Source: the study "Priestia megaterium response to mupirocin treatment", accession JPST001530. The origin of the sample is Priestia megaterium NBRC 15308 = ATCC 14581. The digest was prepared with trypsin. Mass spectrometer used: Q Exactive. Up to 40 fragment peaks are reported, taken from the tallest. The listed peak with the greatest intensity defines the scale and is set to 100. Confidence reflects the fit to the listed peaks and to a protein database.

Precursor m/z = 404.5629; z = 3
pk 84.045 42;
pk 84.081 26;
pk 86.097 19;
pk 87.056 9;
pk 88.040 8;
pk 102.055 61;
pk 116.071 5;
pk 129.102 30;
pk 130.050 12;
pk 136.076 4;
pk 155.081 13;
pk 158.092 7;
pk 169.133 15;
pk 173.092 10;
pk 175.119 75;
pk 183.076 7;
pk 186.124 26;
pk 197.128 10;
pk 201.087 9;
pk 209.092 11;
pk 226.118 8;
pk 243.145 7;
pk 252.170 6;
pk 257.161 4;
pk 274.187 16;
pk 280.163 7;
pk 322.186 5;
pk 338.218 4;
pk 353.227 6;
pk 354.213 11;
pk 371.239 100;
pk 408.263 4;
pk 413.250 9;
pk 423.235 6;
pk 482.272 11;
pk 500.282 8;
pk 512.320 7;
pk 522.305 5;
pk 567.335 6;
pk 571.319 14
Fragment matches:
| m/z | ion |
|---|---|
| 175.119 | y1 |
| 274.187 | y2 |
| 371.239 | y3 |
| 186.124 | y3++ |
| 500.282 | y4 |
| 571.319 | y5 |
| 243.145 | b2 |
| 413.250 | b4 |
| 512.320 | b5 |
| 158.092 | y1-NH3 |
| 257.161 | y2-NH3 |
| 353.227 | y3-H2O |
| 354.213 | y3-NH3 |
| 482.272 | y4-H2O |
| 226.118 | b2-NH3 |
| 338.218 | b3-H2O |
| 87.056 | a1 |
| 169.133 | internal PV-CO |
| 173.092 | internal EA-CO |
| 183.076 | internal EA-H2O |
| 197.128 | internal PV |
| 201.087 | internal EA |
| 84.045 | imm E-H2O |
| 84.081 | imm K-NH3 |
| 86.097 | imm L/I |
| 102.055 | imm E |
Best hit: NKLGVEAEPVR (prob. 0.99)
Modified residues: none | Monoisotopic mass: 1210.6670 Da | Intensity explained: 81% | Bond coverage: 8 of 10 | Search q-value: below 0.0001 | Protein match: Probable manganese-dependent inorganic pyrophosphatase (ppaC, A0A0B6AIG3) | Protein's organism: Priestia megaterium | Observed mass: 1210.667 Da | Order not shown by the fragments: N1-K2, L3-G4